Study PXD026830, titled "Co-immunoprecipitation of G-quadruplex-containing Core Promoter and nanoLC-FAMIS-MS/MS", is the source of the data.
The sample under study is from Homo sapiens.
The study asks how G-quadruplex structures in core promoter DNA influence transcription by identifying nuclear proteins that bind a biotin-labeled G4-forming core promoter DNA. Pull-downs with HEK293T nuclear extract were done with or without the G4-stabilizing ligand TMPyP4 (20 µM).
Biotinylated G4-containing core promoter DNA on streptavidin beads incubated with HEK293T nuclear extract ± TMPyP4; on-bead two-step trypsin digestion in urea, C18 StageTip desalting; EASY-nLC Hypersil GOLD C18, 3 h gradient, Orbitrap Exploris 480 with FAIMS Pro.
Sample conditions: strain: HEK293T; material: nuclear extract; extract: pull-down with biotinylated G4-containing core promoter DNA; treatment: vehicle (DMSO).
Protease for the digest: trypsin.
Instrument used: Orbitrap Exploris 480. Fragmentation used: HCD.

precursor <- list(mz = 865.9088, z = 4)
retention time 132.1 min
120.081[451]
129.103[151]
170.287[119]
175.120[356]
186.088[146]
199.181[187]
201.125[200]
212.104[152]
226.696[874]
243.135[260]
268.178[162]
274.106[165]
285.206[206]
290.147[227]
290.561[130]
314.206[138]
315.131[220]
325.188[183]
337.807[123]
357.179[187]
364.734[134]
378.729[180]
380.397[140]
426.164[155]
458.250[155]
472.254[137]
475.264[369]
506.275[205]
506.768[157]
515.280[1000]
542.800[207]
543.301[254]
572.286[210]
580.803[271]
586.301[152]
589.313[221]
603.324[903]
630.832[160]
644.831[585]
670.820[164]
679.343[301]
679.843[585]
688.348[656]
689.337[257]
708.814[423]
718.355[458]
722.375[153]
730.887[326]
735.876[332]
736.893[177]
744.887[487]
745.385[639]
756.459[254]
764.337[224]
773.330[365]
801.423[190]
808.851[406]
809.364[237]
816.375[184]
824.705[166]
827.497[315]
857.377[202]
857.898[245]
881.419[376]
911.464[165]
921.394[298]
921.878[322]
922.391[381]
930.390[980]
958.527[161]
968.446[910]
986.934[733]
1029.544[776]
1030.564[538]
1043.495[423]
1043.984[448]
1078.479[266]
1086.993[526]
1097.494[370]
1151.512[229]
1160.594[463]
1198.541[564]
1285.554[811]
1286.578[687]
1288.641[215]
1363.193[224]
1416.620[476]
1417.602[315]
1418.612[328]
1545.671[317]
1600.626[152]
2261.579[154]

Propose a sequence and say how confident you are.
KRPNLFASDMQSLIENAEMSTESYDQGKDR, probability 99%

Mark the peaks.
175.120 y1 +R
290.147 y2 +D
475.264 y4 +GK
603.324 y5 +Q
718.355 y6 +D
881.419 y7 +Y
968.446 y8 +S
1097.494 y9 +E
1198.541 y10 +T
1285.554 y11 +S
1416.620 y12 +M
708.814 y12^2
1545.671 y13 +E
773.330 y13^2
808.851 y14^2 +A
930.390 y16^2 +EN
986.934 y17^2 +I
1043.495 y18^2 +L
1086.993 y19^2 +S
285.206 b2 +KR
756.459 b6
378.729 b6^2
827.497 b7 +A
1029.544 b9 +SD
515.280 b9^2
1160.594 b10 +M
580.803 b10^2
1288.641 b11 +Q
644.831 b11^2
688.348 b12^2 +S
744.887 b13^2 +L
801.423 b14^2 +I
586.301 y5-NH3
764.337 y13-H2O^2
921.394 y16-H2O^2
921.878 y16-NH3^2
1078.479 y19-NH3^2
1417.602 y25-H2O^2
268.178 b2-NH3
506.275 b9-H2O^2
506.768 b9-NH3^2
572.286 b10-NH3^2
679.343 b12-H2O^2
679.843 b12-NH3^2
735.876 b13-H2O^2
186.088 int NA
201.125 int SL
212.104 int PN
243.135 int IE
274.106 int ASD
315.131 int ENA
325.188 int PNL
357.179 int IEN
120.081 Imm-F
745.385 b13^2 isotope

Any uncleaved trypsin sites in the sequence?
2, located after K1 and K28.

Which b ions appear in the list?
b2, b6, b7, b9, b10, b11, b12, b13 and b14.

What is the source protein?
Nucleolar GTP-binding protein 2 (GNL2, Q13823), residues 151 to 180.

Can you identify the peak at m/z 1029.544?
The m/z 1029.544 peak is b9, meaning the first 9 residues (KRPNLFASD), charge 1+.